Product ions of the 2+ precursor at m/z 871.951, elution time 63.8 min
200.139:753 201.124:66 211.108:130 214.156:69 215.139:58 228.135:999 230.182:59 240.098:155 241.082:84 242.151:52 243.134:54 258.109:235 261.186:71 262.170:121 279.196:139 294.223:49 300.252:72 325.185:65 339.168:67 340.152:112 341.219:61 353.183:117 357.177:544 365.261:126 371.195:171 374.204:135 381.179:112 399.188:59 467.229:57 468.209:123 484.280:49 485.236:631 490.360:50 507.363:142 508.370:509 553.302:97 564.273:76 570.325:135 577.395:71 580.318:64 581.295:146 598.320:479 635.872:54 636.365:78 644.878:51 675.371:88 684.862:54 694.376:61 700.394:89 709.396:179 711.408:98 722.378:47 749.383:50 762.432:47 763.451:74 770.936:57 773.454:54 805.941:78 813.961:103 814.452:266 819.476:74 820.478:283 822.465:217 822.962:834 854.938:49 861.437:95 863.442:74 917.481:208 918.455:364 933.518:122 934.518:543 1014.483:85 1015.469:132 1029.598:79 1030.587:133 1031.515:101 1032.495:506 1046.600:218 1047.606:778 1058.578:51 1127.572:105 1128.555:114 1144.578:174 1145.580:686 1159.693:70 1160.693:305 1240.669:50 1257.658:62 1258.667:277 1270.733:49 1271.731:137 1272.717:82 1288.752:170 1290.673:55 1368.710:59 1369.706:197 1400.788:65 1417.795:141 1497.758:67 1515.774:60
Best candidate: NLEQILNGGES[Phospho]PK[Label:2H(4)]QK[Label:2H(4)]
Estimated probability: 99%
Runners-up: none
Modified residues: phosphorylation on S11, a SILAC label on K13 and a SILAC label on K15 | Formula: C70H112[2H]8N21O28P | Calculated mass: 1741.8851 Da | Bond coverage: 10 of 14 | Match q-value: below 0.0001 | Source protein: Striatin-3 (STRN3, Q13033) | Neutral mass: 1741.887 Da
Interpreted peaks:
200.139 a2
211.108 b2-NH3
214.156 QI-CO internal
215.139 LE-CO internal
228.135 b2
230.182 PK[Label:2H(4)] internal
240.098 EQ-H2O internal
242.151 QI internal
243.134 LE internal
258.109 EQ internal
261.186 y2-H2O
262.170 y2-NH3
279.196 y2
339.168 b3-H2O
340.152 b3-NH3
341.219 ILN internal
353.183 LEQ-H2O internal
357.177 b3
371.195 LEQ internal
467.229 b4-H2O
468.209 b4-NH3
484.280 LEQI internal
485.236 b4
490.360 y4-H2O
508.370 y4
570.325 a5
577.395 y5-H3PO4
581.295 b5-NH3
598.320 b5
644.878 y12-H3PO4^2
675.371 y5
684.862 y12-H2O^2
694.376 b6-NH3
709.396 y13-H3PO4^2
711.408 b6
749.383 y13-H2O^2
763.451 y7-H3PO4
820.478 y8-H3PO4
822.962 p-H3PO4^2
861.437 y7
863.442 p-NH3^2
918.455 y8
934.518 y9-H3PO4
1014.483 y9-H2O
1015.469 y9-NH3
1032.495 y9
1047.606 y10-H3PO4
1127.572 y10-H2O
1128.555 y10-NH3
1145.580 y10
1160.693 y11-H3PO4
1258.667 y11
1288.752 y12-H3PO4
1368.710 y12-H2O
1369.706 y12-NH3
1417.795 y13-H3PO4
1497.758 y13-H2O
1515.774 y13

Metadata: The sample was taken from Homo sapiens. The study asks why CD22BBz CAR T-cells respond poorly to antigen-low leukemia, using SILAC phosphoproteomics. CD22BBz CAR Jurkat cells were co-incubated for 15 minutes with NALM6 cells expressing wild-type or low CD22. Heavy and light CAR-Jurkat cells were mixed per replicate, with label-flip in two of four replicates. Conditions of this sample: strain: Jurkat (CD22BBz CAR clone) co-incubated with NALM6; material: cells; time: 15 min co-incubation; extract: phosphopeptides (TiO2 and Fe-NTA enrichment); fraction: high pH fraction 5. Protease: trypsin. Precursors were fragmented using HCD; instrument: Q Exactive HF-X.